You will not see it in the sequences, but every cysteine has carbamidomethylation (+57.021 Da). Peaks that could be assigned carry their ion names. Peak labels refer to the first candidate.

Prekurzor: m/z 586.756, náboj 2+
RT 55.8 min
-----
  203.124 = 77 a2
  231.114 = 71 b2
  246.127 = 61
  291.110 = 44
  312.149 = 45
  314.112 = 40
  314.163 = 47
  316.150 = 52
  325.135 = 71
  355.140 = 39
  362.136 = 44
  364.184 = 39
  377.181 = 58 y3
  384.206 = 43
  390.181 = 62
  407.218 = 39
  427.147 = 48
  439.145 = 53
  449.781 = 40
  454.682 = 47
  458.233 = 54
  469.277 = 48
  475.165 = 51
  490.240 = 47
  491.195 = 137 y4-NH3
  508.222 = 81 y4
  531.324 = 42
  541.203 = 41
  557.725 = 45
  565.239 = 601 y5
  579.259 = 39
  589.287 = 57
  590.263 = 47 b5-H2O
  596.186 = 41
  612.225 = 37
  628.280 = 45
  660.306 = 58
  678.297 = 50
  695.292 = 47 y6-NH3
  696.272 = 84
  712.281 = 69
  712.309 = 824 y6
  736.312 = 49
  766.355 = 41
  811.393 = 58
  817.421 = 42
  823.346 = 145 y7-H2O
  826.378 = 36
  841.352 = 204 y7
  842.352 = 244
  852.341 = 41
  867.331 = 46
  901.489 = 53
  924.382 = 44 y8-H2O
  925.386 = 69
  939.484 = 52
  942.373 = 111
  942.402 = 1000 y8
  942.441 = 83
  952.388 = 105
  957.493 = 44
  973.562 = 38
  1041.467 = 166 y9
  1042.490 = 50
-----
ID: MVTEFGMSDR (high)
Mods: none | Elemental formula: C48H77N13O17S2 | Theoretical neutral mass: 1171.5002 Da | Matched intensity: 56% | From protein: ATP-dependent zinc metalloprotease YME1 homolog (SPCC965.04c, O59824) | Protein positions: 619-628 | Species: Schizosaccharomyces pombe | Stretches of unproven order: S8-R10

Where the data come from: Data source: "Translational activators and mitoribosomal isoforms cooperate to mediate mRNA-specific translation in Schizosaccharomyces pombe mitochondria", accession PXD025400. Taxon: Schizosaccharomyces pombe 927. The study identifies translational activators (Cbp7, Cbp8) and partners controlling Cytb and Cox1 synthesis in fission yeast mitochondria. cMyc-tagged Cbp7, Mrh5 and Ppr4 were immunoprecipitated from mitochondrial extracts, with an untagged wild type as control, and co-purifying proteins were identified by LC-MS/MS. Sample details: material: mitochondria; extract: anti-cMyc immunoprecipitate. Proteins were digested with trypsin. These spectra were measured on timsTOF Pro.